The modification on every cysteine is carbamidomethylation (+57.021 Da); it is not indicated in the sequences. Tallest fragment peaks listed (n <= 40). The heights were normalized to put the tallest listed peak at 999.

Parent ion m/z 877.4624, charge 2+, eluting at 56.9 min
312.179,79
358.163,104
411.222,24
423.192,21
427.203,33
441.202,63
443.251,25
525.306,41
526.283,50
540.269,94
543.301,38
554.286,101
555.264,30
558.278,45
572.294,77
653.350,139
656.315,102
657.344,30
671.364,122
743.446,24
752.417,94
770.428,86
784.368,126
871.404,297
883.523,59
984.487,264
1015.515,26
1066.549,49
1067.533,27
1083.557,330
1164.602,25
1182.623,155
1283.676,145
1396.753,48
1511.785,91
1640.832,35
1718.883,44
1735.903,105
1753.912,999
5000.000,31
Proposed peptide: LEDLTVVLSQTQDHR
Match probability: 99%
PTMs: none; Calculated mass: 1752.9006 Da; Mass error: +5.5 ppm; Bond coverage: 13 of 14; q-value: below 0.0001; Neutral mass: 1752.910 Da
Fragment matches: y2 at 312.179; b3 at 358.163; y3 at 427.203; b5-H2O at 554.286; y4 at 555.264; b5 at 572.294; b6-H2O at 653.350; y5 at 656.315; b6 at 671.364; b7-H2O at 752.417; b7 at 770.428; y6 at 784.368; y7 at 871.404; b8 at 883.523; y8 at 984.487; y9 at 1083.557; y10-H2O at 1164.602; y10 at 1182.623; y11 at 1283.676; y12 at 1396.753; y13 at 1511.785; y14 at 1640.832; p at 1753.912

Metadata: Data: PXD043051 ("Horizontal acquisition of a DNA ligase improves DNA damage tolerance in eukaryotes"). Biological source: Adineta vaga. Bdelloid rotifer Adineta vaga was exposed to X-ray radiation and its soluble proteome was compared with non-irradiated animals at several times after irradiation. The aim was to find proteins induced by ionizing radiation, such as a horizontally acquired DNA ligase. Soluble protein extraction by Dounce lysis, dialysis, FASP tryptic digestion, nanoUHPLC (C18 25 cm) on timsTOF Pro (Bruker) nanoLC-MS/MS. Sample details: material: whole animal soluble protein extract. The peptides come from proteins digested with trypsin. The measurements were made on timsTOF Pro.